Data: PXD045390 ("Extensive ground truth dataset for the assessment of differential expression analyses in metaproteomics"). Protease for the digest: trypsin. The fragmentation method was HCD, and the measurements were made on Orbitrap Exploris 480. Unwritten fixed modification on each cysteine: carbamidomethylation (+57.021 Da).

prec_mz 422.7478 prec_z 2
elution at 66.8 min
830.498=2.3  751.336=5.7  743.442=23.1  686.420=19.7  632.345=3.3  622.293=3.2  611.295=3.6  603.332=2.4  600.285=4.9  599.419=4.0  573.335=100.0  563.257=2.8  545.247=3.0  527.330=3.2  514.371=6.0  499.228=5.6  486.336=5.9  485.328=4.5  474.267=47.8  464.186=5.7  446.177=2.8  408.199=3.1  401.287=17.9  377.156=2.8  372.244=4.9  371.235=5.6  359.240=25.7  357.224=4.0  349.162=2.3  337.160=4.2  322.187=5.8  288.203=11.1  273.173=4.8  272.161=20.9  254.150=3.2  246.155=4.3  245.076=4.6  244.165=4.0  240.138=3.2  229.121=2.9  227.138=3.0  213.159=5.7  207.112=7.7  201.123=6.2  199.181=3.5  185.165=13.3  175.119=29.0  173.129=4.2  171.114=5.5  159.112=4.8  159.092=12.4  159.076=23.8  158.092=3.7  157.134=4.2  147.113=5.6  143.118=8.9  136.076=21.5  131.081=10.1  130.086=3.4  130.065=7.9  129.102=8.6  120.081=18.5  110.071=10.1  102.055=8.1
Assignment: TGIVDLAR
Match probability: 99%
Formula: C36H65N11O12 | Theoretical neutral mass: 843.4814 Da | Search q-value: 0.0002 | Protein match: Bifunctional purine biosynthesis protein PurH (purH, Q1MA35) | Location: 27-34 | Protein's organism: Rhizobium johnstonii | Neutral mass: 843.481 Da
Marked peaks: y1 at 175.119, y2 at 246.155, y3 at 359.240, y4 at 474.267, y5 at 573.335, y6 at 686.420, y7 at 743.442, b2 at 159.076, b3 at 272.161, y1-NH3 at 158.092, y4-NH3 2+ at 229.121, b3-H2O at 254.150, a2 at 131.081, a3 at 244.165, internal GI-CO at 143.118, internal GI at 171.114, internal IV-CO at 185.165, internal IV at 213.159